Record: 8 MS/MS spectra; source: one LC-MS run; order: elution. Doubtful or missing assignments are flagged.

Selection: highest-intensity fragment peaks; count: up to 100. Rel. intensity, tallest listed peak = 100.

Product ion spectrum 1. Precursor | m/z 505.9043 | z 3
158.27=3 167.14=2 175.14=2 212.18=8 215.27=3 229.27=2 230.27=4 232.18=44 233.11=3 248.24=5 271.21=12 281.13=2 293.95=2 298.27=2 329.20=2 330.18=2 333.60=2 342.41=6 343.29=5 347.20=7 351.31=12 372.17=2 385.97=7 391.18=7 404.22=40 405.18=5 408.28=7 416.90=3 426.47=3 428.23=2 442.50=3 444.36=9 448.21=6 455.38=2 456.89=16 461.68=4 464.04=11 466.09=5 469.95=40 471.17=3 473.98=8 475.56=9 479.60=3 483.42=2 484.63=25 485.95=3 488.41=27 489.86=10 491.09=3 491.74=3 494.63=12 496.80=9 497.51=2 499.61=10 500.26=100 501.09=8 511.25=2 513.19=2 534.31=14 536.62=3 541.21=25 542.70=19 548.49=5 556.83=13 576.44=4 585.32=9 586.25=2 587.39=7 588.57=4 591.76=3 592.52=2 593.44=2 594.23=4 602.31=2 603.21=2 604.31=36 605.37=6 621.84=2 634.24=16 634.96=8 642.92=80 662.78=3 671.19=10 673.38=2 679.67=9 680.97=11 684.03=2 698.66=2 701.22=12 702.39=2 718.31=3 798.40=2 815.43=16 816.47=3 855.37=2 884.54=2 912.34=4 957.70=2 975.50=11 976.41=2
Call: [+229.1629]-ITC[+57.0215]PNC[+57.0215]HGN[+0.9840]GR
Estimated confidence: secure, 99%
Also possible: n/a
PTMs: a TMT 6/10/11-plex tag on the N-terminus, carbamidomethylation on C3, carbamidomethylation on C6 and deamidation on N9
Share of listed intensity explained: 57%
Bonds covered: 8 of 10
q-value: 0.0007
Assigned peaks:
- 175.14: y1
- 232.18: y2
- 271.21: y5^2
- 330.18: y3-NH3
- 347.20: y3
- 351.31: y6^2
- 404.22: y4
- 405.18: y4+i
- 444.36: b2
- 456.89: y8^2
- 488.41: b6^2
- 500.26: prec-H2O^3
- 541.21: y5
- 556.83: b7^2
- 585.32: b8^2
- 604.31: b3
- 605.37: b3+i
- 634.24: b9-NH3^2 or b9-H2O^2
- 642.92: b9^2
- 671.19: b10^2
- 701.22: y6
- 702.39: y6+i
- 815.43: b5
- 816.47: b5+i
- 912.34: y8
- 975.50: b6
- 976.41: b6+i

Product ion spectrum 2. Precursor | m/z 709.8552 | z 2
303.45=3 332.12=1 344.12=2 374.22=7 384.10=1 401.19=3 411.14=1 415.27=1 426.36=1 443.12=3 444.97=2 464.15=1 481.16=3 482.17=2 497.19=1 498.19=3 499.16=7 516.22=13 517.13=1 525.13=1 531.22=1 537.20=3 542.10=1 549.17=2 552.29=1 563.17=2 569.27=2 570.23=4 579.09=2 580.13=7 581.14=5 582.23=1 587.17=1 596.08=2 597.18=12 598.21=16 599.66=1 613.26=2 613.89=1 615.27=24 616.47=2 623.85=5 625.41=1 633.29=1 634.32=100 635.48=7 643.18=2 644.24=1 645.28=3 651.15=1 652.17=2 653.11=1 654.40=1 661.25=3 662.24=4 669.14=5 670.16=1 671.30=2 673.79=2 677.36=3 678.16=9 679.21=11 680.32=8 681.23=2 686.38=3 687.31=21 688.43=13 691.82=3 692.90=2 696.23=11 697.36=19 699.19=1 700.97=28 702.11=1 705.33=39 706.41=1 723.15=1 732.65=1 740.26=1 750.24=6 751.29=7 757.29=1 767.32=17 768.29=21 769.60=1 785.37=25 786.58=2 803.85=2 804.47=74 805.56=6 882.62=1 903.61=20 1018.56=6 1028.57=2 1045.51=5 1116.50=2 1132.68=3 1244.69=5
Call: ATNNDVVAPYAQR
Estimated confidence: secure, 99%
Also possible: n/a
PTMs: none
Share of listed intensity explained: 75%
Bonds covered: 11 of 12
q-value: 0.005
Assigned peaks:
- 374.22: y3
- 401.19: b4
- 498.19: b5-H2O
- 499.16: b5-NH3
- 516.22: b5
- 517.13: b5+i
- 537.20: y4
- 597.18: b6-H2O
- 598.21: b6-NH3
- 615.27: b6
- 623.85: y11^2
- 634.32: y5
- 635.48: y5+i
- 686.38: a7
- 687.31: y6-H2O
- 696.23: b7-H2O
- 697.36: b7-NH3
- 700.97: prec-H2O^2
- 705.33: y6
- 706.41: y6+i
- 767.32: b8-H2O
- 768.29: b8-NH3
- 785.37: b8
- 804.47: y7
- 805.56: y7+i
- 903.61: y8
- 1018.56: y9
- 1028.57: b10-NH3
- 1045.51: b10
- 1116.50: b11
- 1132.68: y10
- 1244.69: b12

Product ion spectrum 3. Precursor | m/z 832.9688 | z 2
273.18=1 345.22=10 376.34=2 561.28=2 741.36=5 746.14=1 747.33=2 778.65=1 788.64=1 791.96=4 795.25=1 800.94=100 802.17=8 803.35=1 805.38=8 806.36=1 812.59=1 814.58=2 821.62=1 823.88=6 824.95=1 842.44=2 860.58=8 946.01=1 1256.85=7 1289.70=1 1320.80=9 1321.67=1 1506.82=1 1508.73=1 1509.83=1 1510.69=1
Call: [+229.1629]-N[+0.9840]SLTTLPM[+15.9949]GGAK[+229.1629]
Estimated confidence: favoured, 75%
Also possible: n/a
Assigned peaks:
- 345.22: b1
- 376.34: y1
- 805.38: y6
- 806.36: y6+i
- 823.88: prec-H2O^2
- 860.58: b6
- 1289.70: b11
- 1320.80: y11
- 1321.67: y11+i

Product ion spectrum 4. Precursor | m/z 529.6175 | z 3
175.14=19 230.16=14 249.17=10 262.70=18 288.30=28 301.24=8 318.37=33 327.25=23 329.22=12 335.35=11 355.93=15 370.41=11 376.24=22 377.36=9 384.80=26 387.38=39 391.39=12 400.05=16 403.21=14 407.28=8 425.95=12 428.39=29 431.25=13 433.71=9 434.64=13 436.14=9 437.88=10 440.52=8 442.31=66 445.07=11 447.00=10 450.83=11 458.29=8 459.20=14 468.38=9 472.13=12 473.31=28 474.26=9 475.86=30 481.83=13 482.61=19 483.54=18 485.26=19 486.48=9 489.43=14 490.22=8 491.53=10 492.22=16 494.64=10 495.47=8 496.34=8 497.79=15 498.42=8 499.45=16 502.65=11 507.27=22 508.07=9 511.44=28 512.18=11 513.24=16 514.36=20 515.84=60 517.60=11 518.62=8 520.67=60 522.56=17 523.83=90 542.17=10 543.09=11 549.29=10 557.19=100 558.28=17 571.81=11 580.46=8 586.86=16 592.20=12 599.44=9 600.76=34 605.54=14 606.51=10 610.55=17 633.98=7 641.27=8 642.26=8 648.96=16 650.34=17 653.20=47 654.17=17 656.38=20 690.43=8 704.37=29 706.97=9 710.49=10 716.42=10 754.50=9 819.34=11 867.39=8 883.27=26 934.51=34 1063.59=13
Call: [+229.1629]-VVEFN[+0.9840]DEHVLR
Estimated confidence: secure, 99%
Also possible: n/a
PTMs: a TMT 6/10/11-plex tag on the N-terminus and deamidation on N5
Share of listed intensity explained: 44%
Bonds covered: 10 of 10
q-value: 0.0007
Assigned peaks:
- 175.14: y1
- 288.30: y2
- 301.24: a1
- 318.37: y5-H2O^2
- 327.25: y5^2
- 329.22: b1
- 384.80: y6^2
- 387.38: y3
- 428.39: b2
- 442.31: y7^2
- 515.84: y8^2
- 523.83: prec-H2O^3
- 557.19: b3
- 558.28: b3+i
- 580.46: y9^2
- 600.76: b8^2
- 641.27: b9-H2O^2
- 650.34: b9^2
- 653.20: y5
- 654.17: y5+i
- 704.37: b4
- 706.97: b10^2
- 819.34: b5
- 883.27: y7
- 934.51: b6
- 1063.59: b7

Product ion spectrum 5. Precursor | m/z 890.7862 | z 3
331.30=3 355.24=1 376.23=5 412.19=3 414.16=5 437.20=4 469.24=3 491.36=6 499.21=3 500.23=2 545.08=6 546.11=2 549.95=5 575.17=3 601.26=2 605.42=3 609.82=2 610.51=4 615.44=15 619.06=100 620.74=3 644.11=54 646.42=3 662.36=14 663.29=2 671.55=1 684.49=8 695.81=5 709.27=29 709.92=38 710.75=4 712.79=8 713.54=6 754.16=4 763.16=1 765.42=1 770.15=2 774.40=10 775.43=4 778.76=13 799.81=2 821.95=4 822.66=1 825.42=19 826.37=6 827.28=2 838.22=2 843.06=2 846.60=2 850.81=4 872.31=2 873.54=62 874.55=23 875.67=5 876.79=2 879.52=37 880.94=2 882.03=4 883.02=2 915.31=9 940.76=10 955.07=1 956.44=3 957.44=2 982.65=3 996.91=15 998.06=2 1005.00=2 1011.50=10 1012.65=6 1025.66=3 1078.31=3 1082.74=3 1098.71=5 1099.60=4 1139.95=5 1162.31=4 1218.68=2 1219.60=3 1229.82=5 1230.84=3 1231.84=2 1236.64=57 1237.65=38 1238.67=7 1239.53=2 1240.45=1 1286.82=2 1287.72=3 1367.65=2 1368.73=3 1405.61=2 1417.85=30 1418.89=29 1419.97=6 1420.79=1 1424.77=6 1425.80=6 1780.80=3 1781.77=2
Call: [+229.1629]-TPAFQVPQMGM[+15.9949]PQGEYGNDK[+229.1629] at M+1
Estimated confidence: uncertain, 45%
Also possible: [+229.1629]-TPAFQVPQM[+15.9949]GMPQGEYGNDK[+229.1629] at M+1 [outside chance, 35%]; [+229.1629]-TPAFQVPQ[+0.9840]M[+15.9949]GMPQGEYGNDK[+229.1629] [outside chance, 10%]
Assigned peaks for the first candidate:
- 331.30: b1
- 376.23: y1
- 491.36: y2
- 499.21: b3
- 605.42: y3
- 615.44: b9^2
- 619.06: y9^2
- 644.11: b10^2
- 646.42: b4
- 662.36: y4
- 663.29: y4+i
- 712.79: y11-NH3^2
- 774.40: b5
- 775.43: b5+i
- 825.42: y5
- 826.37: y5+i
- 873.54: b6
- 874.55: b6+i
- 1011.50: y7
- 1098.71: b8
- 1099.60: b8+i
- 1219.60: y9-NH3
- 1236.64: y9
- 1237.65: y9+i
- 1286.82: b10

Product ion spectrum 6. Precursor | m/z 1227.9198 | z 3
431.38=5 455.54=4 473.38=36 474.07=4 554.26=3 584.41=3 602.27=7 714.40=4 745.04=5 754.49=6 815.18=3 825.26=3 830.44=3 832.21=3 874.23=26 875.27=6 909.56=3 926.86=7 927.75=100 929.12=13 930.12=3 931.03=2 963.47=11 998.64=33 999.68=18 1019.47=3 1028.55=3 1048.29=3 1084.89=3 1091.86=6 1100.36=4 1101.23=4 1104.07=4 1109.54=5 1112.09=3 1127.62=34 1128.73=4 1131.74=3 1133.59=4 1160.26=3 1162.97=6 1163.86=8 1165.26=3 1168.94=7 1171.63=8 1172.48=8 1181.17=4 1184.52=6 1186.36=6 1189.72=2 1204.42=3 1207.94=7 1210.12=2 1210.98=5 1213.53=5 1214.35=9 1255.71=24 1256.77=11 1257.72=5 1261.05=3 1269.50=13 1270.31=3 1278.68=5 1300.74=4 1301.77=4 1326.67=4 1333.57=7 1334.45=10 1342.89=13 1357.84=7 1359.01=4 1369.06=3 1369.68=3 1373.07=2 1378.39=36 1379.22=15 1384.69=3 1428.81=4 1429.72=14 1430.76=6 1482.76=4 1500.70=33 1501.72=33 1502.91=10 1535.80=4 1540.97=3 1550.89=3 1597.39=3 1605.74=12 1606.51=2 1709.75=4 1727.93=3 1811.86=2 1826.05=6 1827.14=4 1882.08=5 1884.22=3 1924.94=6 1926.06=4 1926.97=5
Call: [+229.1629]-QEEEEPQ[+0.9840]AEEAPEVVEEAATEEAPVEEPK[+229.1629]
Estimated confidence: uncertain, 60%
Also possible: [+229.1629]-Q[+0.9840]EEEEPQAEEAPEVVEEAATEEAPVEEPK[+229.1629] [outside chance, 35%]
The peaks do not settle the modification site.
Assigned peaks for the first candidate:
- 473.38: y2
- 584.41: y3-H2O
- 909.56: y6-H2O
- 927.75: y6
- 929.12: y15^2
- 998.64: y7
- 999.68: y7+i
- 1127.62: y8 or b18^2
- 1171.63: b8
- 1256.77: y9
- 1257.72: y9+i
- 1269.50: b21-H2O^2 or b21-NH3^2
- 1300.74: b9
- 1301.77: b9+i
- 1342.89: b22^2
- 1357.84: y10
- 1359.01: y10+i
- 1378.39: b23^2
- 1428.81: y11
- 1429.72: b10
- 1430.76: b10+i
- 1500.70: b11
- 1501.72: b11+i
- 1924.94: b15
- 1926.06: b15+i

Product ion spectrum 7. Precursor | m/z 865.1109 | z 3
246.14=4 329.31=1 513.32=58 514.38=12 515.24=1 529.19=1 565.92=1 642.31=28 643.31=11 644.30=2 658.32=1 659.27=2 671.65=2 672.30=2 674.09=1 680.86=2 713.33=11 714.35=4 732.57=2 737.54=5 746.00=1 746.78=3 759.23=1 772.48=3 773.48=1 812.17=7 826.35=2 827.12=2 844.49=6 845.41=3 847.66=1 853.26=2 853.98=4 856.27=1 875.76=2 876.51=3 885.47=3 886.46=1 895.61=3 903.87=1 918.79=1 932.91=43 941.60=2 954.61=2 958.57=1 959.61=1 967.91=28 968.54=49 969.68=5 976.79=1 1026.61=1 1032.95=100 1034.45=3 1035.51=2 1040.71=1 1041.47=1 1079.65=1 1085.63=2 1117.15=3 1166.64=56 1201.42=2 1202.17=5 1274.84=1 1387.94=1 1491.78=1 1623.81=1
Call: [+229.1629]-VTVTEQEEQSM[+15.9949]MQIAEPAVAR at M+1
Estimated confidence: uncertain, 45%
Also possible: [+229.1629]-VTVTEQEEQSMM[+15.9949]QIAEPAVAR at M+1 [uncertain, 40%]
The peaks do not settle the modification site.
Assigned peaks for the first candidate:
- 246.14: y2
- 513.32: y5
- 514.38: y5+i
- 642.31: y6
- 643.31: y6+i
- 713.33: y7
- 714.35: y7+i
- 826.35: y8
- 844.49: y15-H2O^2
- 853.26: y15^2
- 967.91: b15-NH3^2
- 1032.95: y18^2
- 1085.63: y10

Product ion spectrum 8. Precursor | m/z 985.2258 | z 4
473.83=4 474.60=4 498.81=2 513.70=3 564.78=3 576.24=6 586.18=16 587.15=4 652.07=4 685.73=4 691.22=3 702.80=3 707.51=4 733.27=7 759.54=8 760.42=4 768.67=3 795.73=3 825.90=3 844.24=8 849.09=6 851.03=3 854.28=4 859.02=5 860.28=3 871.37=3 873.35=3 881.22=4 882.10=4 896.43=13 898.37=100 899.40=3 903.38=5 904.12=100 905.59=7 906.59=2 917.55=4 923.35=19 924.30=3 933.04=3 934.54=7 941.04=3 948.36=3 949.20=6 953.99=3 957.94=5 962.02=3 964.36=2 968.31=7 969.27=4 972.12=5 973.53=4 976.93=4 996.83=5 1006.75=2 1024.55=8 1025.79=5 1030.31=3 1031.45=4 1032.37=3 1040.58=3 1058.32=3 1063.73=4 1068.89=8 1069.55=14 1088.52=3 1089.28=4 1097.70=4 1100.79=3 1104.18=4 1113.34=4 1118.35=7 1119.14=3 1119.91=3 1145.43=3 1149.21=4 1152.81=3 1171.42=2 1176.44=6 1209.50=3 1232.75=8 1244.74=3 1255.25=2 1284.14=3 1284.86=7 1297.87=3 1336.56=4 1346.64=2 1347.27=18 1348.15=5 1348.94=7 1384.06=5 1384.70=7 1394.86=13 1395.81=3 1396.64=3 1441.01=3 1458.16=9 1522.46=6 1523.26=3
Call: [+229.1629]-ENSDLNEPYLLMLPVHAANSEQAFQYM[+15.9949]GPDAAR at M+1
Estimated confidence: probable, 90%
Also possible: n/a
PTMs: a TMT 6/10/11-plex tag on the N-terminus and oxidation on M27
Share of listed intensity explained: 10%
Bonds covered: 7 of 32
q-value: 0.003
Assigned peaks:
- 586.18: y6
- 587.15: y6+i
- 733.27: y7
- 759.54: b11^2
- 896.43: y8
- 1024.55: y9
- 1031.45: b7
- 1032.37: b7+i
- 1171.42: y10

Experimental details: Taxon: Paratrimastix pyriformis. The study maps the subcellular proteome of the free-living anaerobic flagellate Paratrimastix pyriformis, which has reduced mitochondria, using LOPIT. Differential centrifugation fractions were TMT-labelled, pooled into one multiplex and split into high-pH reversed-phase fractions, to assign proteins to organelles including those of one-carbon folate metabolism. Sample details: material: cells; tmt channels: differential centrifugation subcellular fractions (LOPIT). The protein sample was treated with trypsin for digestion. Measured on Orbitrap Fusion (CID). The fragment scans are low resolution (about ±0.5 m/z).